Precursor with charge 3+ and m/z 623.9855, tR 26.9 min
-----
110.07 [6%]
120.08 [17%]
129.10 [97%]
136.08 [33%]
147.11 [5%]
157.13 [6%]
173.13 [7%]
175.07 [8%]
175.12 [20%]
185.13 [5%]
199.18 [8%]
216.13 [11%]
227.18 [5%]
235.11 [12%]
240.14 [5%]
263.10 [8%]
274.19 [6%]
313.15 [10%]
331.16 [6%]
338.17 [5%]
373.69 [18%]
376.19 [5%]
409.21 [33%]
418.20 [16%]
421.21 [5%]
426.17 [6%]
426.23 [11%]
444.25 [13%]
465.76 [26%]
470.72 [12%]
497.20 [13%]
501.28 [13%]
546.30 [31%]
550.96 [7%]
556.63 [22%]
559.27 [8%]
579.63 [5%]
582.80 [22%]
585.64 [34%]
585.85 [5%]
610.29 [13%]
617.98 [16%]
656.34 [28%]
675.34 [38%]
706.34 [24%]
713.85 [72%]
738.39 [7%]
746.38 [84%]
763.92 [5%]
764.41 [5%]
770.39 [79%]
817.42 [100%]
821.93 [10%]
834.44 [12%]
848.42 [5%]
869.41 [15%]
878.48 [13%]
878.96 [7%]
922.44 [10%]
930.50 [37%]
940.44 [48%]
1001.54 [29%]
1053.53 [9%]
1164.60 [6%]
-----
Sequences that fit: {"DSKLDFYALAAEKQDR": "almost certain, 99%"}
PTMs: none
Formula: C82H128N22O28
Calculated monoisotopic mass: 1868.9268 Da
Mass error: +4.2 ppm
Bonds covered: 14 of 15
Protein's organism: Methanococcus maripaludis
Observed mass: 1868.935 Da
Residues the ladder does not order: Q14-D15
Peak assignments:
120.08,immonium F
136.08,immonium Y
157.13,int. AL-CO
175.07,a2
175.12,y1
185.13,int. AL
216.13,int. SK
235.11,int. YA
263.10,int. DF
313.15,b3-H2O
331.16,b3
338.17,y5++
373.69,y6++
376.19,int. LDF
409.21,y7++
418.20,y3
426.17,int. DFY
426.23,b4-H2O
444.25,b4
465.76,y8++
470.72,b8++
497.20,int. DFYA
501.28,y9++
546.30,y4
556.63,y14+++
559.27,b5
582.80,y10++
585.64,y15+++
617.98,precursor-H2O+++
656.34,y11++
675.34,y5
706.34,b6
713.85,y12++
746.38,y6
770.39,y13++
817.42,y7
834.44,y14++
848.42,b15++
869.41,b7
922.44,b8-H2O
930.50,y8
940.44,b8
1001.54,y9
1053.53,b9
1164.60,y10

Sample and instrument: The study covers Nitratidesulfovibrio vulgaris str. Hildenborough and Methanococcus maripaludis S2. Conditions of this sample: treatment: monoculture; material: whole cells; medium: CCMA medium, anaerobic, 37 °C; time: stationary phase. Digestion of the proteins employed trypsin. Precursors were fragmented using HCD; instrument: Orbitrap Exploris 480.